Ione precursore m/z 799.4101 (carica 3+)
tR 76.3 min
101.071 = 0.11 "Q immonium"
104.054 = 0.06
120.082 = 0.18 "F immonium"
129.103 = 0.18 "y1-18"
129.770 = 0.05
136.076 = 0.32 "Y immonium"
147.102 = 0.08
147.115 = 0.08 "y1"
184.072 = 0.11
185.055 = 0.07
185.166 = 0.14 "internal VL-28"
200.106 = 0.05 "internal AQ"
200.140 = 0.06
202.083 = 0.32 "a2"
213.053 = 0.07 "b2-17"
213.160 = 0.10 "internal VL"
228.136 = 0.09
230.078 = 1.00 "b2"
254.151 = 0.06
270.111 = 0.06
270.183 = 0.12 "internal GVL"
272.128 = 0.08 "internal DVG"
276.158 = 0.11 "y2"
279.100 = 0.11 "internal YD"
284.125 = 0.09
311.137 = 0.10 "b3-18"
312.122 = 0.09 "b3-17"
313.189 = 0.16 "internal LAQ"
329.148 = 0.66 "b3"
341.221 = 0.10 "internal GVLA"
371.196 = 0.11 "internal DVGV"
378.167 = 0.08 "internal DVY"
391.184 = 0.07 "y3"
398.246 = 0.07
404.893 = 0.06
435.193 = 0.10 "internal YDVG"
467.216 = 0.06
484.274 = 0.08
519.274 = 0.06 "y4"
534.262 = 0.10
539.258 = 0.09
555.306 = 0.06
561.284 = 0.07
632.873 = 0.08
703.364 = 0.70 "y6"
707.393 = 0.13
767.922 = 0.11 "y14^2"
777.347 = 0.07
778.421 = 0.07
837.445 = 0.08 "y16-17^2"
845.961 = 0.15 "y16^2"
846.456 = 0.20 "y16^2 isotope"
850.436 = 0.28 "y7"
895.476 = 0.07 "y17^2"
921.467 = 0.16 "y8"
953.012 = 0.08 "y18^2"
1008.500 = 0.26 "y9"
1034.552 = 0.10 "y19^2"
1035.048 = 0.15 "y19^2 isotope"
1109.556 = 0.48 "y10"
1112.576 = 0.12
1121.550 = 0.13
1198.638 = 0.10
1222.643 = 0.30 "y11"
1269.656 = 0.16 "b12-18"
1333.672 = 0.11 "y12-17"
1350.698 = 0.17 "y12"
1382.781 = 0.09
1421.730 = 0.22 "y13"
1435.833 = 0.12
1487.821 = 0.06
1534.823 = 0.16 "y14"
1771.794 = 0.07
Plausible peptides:
- NDVYDVGVLAQITSAFPSKDEK 99%
Monoisotopic mass: 2395.1907 Da
Intensity explained: 78%
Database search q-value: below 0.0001
Protein: Lon protease homolog, mitochondrial (PIM1, P36775)
Precursor neutral mass: 2395.208 Da

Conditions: Species sampled: Saccharomyces cerevisiae. Sample details: material: mitochondria; genotype: wild type; method: Orbitrap Exploris 480, DDA positive mode. The protease used was trypsin. Fragmentation | HCD.